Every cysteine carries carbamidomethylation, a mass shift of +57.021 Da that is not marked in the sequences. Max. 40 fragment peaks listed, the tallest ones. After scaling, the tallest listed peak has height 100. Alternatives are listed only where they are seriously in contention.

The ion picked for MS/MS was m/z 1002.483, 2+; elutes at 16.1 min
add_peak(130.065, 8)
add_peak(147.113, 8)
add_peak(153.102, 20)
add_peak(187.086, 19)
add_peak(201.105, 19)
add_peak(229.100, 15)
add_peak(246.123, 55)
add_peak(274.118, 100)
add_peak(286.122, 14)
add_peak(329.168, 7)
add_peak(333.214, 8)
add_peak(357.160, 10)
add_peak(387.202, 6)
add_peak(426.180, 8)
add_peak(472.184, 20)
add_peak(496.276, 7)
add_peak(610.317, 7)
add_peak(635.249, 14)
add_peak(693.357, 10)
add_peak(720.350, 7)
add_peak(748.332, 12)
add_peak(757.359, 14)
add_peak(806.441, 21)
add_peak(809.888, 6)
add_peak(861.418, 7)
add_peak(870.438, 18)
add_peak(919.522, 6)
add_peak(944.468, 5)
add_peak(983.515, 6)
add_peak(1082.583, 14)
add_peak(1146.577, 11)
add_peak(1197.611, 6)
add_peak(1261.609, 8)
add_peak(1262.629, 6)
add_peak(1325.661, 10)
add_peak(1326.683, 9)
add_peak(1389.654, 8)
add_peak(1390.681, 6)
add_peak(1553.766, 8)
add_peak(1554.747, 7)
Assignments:
- y1+ +K, 147.113
- y3+ +SV, 333.214
- y4+ +Y, 496.276
- y5+ +N, 610.317
- y6+ +M[Oxidation], 757.359
- y7+ +I, 870.438
- y8+ +I, 983.515
- y9+ +Y, 1146.577
- y10+ +D, 1261.609
- y12+ +GA, 1389.654
- b2+ +SW, 274.118
- b3+ +L, 387.202
- y6-CH4SO+, 693.357
- y7-CH4SO+, 806.441
- y8-CH4SO+, 919.522
- y9-CH4SO+, 1082.583
- y10-CH4SO+, 1197.611
- y14-CH4SO+, 1553.766
- a2+, 246.123
- int. PM-CO, 201.105
- int. PM, 229.100
- int. PMG, 286.122
- int. PMGA, 357.160
- int. PMGAD, 472.184
- int. PMGADY, 635.249
Proposed peptides:
#1 SWLPMGADYIIM[Oxidation]NYSVK (99%)
Matched intensity: 75%
Cleavages seen: 12 of 16
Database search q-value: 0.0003
Residues the ladder does not order: S1-W2, P4-M5, G6-A7, S15-V16

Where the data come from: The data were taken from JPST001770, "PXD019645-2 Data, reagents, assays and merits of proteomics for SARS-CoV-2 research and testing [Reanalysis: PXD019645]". The protein sample was treated with trypsin for digestion. The data come from Orbitrap Fusion Lumos.